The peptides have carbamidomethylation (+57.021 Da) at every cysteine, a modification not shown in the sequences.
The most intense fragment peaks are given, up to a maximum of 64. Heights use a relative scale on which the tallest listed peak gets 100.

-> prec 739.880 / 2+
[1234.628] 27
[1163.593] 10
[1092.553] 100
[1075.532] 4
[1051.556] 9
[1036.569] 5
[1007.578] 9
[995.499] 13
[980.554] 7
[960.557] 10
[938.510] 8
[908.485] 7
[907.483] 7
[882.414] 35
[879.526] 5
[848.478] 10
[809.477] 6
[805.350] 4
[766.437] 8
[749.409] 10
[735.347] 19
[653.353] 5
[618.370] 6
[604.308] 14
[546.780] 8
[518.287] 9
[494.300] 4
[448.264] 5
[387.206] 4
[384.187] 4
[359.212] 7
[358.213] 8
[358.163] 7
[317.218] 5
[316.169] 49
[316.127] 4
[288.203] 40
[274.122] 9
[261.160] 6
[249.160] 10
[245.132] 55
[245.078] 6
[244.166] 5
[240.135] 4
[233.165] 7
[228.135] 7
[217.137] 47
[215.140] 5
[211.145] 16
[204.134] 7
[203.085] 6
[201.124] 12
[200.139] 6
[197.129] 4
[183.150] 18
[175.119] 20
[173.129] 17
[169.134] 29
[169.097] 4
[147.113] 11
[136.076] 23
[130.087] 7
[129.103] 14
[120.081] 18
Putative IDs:
- IMAAPLFMSNDLR | near certain
Measured neutral mass: 1477.745 Da
Peaks accounted for:
175.119 → y1
288.203 → y2
604.308 → y5
735.347 → y6
882.414 → y7
995.499 → y8
1092.553 → y9
546.780 → y9^2+
1163.593 → y10
1234.628 → y11
245.132 → b2
316.169 → b3
387.206 → b4
1075.532 → y9-17
217.137 → a2
359.212 → a4
169.097 → int AP
183.150 → int PL-28
203.085 → int MA
211.145 → int PL
233.165 → int LF-28
240.135 → int AAP
261.160 → int LF
274.122 → int MAA
358.213 → int PLF
120.081 → F immonium

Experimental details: Origin (species): Homo sapiens. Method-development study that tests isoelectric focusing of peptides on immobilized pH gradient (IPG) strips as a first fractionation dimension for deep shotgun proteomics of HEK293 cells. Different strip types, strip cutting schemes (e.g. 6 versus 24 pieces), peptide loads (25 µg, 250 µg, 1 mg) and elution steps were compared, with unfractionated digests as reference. Which fragmentation method? HCD.